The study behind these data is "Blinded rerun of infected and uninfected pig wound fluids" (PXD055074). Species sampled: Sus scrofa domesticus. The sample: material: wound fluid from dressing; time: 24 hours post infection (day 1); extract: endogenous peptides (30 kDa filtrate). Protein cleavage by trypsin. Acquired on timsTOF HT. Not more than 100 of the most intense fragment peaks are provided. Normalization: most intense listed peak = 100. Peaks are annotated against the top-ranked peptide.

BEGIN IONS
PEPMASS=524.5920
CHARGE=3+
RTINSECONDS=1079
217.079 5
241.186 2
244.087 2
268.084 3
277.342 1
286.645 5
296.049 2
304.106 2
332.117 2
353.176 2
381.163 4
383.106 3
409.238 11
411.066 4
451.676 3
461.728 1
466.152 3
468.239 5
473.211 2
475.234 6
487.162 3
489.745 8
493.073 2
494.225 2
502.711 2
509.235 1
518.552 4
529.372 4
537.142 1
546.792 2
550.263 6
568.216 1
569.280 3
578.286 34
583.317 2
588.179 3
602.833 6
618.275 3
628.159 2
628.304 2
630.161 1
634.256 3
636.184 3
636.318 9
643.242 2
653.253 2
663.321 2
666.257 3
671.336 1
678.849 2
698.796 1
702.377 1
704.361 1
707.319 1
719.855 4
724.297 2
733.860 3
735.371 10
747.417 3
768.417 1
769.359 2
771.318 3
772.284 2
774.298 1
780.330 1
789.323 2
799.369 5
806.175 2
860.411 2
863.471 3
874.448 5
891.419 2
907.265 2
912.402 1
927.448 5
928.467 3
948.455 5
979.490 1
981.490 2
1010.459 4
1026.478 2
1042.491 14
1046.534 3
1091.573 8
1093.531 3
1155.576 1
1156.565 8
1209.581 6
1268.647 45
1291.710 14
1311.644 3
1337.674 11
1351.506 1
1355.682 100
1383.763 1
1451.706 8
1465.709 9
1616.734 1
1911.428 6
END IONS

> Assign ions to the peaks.
y3 +YVK 409.24 | y6 +M(+15.99)QD 799.37 | y7 +K 927.45 | y8 +D 1042.49 | y9 +L 1155.58 | y9^2 578.29 | y10 +L 1268.65 | y11 +S 1355.68 | b2 +DT 217.08 | y9-CH4SO 1091.57 | y9-H2O^2 569.28 | y11-H2O 1337.67 | y12-H2O^2 719.86

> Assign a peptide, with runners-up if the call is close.
DTSLLDKM(+15.99)QDYVK
How sure: confident, 98%

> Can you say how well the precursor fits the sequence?
The computed m/z is 524.5922; the error is therefore -0.4 ppm.

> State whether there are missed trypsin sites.
Number missed: 1, directly after K7.

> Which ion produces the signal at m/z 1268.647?
m/z 1268.647 = y10; the last 10 residues (LLDKMQDYVK), charge 1+.